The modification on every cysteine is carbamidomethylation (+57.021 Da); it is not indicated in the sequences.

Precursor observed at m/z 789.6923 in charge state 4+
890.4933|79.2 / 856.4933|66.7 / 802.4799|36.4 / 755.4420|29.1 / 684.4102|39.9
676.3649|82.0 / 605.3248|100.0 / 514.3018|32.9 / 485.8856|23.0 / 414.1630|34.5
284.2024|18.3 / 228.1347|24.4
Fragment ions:
y5+: 605.32
y6+: 676.36
y8+: 890.49
b3+: 228.13
Top hit: GGISNILEEM(+15.99)VVQPLLVSVSALTLATETVR
How sure: 0.60
Other contenders: none
Neutral mass: 3154.740 Da

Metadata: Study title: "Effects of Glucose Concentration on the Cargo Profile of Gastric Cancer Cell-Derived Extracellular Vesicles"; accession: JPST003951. Sample: Mus musculus. Experimental condition: strain: GAN-KP gastric cancer cells; material: extracellular vesicles from conditioned medium. Protein cleavage by trypsin. The peptides were measured on Q Exactive.